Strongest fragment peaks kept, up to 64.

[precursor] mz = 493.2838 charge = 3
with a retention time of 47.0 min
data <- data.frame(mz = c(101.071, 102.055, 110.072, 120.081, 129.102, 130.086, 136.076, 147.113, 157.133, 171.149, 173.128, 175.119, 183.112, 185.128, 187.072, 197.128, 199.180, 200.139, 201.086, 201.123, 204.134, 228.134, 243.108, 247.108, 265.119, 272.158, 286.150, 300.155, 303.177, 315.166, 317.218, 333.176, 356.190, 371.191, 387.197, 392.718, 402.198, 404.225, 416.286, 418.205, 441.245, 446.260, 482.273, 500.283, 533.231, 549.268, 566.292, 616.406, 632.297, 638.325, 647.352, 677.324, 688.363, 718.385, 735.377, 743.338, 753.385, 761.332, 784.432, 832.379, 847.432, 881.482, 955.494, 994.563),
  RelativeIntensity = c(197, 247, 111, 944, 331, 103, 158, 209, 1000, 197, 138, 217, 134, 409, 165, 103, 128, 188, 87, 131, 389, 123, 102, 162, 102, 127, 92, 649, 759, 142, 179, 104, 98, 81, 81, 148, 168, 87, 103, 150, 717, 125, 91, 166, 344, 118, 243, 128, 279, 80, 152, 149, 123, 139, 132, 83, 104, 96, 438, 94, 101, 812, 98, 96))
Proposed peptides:
  ALDAILPPARPTDK, probability 0.99
Mods: none
Molecular formula: C66H112N18O20
Theoretical neutral mass: 1476.8300 Da
Error: -0.3 ppm
Fragment matches:
157.133,a2
881.482,y8
441.245,y8²⁺
300.155,b3
784.432,y7
185.128,b2
129.102,y1-H2O
147.113,y1
392.718,y7²⁺
272.158,a3
130.086,y1-NH3
994.563,y9
371.191,b4
638.325,int. PARPTD

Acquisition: In terms of species, the sample is from Drosophila melanogaster. The peptides result from digestion with trypsin. Fragmentation by HCD; spectra measured on Q Exactive.